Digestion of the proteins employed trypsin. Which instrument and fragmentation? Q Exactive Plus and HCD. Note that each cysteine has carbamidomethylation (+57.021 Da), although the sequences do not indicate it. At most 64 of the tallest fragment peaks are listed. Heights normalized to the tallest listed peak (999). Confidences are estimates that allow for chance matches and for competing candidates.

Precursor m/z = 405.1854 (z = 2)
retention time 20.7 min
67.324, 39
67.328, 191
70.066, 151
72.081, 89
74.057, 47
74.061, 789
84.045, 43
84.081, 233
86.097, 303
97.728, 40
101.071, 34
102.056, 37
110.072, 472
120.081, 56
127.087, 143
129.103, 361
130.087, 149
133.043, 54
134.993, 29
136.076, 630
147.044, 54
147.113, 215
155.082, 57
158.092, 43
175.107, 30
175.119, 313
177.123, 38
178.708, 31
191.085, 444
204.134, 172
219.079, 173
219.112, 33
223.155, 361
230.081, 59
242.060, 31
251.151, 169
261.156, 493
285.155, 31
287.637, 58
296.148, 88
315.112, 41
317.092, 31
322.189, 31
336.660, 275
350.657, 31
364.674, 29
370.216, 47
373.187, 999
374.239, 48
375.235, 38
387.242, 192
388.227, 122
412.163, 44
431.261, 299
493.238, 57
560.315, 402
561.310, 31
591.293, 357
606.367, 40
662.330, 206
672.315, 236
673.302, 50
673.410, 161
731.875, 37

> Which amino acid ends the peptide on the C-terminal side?
K, lysine.

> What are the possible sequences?
M(ox)ACGLGGK, 0.99

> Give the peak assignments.
imm K-NH3 at 84.081; imm L/I at 86.097; y1-H2O at 129.103; y1-NH3 at 130.087; imm C(cam) at 133.043; y1 at 147.113; b2-CH4SO at 155.082; a2 at 191.085; y2 at 204.134; b2 at 219.079; y3 at 261.156; internal GLGG at 285.155; y6-NH3(2+) at 287.637; y6(2+) at 296.148; b3-CH4SO at 315.112; prec-CH4SO(2+) at 373.187; y4 at 374.239; y5 at 431.261; y6 at 591.293; y7 at 662.330